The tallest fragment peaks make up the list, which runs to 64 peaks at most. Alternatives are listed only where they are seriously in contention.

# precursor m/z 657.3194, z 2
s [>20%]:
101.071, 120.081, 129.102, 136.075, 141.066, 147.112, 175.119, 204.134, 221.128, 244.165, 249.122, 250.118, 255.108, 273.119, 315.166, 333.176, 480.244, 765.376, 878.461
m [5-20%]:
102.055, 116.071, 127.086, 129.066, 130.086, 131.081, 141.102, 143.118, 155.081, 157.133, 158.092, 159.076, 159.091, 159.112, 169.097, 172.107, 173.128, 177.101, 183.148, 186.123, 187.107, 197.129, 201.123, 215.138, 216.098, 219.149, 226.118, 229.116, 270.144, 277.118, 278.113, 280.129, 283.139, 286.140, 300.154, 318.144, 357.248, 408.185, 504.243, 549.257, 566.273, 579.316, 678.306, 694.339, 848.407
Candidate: GTNYLADVFE(+57.02)K [moderate, 65%]; alternatively GTNYLADVFEK(+57.02) [very low, 5%]
The fragments leave the site open.
Measured neutral mass: 1312.624 Da
Fragment ions for the leading candidate:
120.081  Imm-F
129.102  y(1)-H2O+
130.086  y(1)-NH3+
131.081  a(2)+
136.075  Imm-Y
141.066  b(2)-H2O+
147.112  y(1)+
159.076  b(2)+
216.098  internal TN
250.118  internal NY-CO
255.108  b(3)-H2O+
273.119  b(3)+
278.113  internal NY
286.140  internal ADV
300.154  internal LAD
315.166  y(2)-H2O+
333.176  y(2)+
480.244  y(3)+
579.316  y(4)+
694.339  y(5)+
765.376  y(6)+
878.461  y(7)+

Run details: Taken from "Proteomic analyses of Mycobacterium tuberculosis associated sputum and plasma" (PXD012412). Species in the dataset: Mycobacterium tuberculosis and Homo sapiens. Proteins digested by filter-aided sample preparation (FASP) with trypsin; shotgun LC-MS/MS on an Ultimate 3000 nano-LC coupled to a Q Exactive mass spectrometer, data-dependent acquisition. Recorded for this sample: extract: FASP tryptic digest. The digesting enzyme was trypsin. These are HCD spectra acquired on Q Exactive.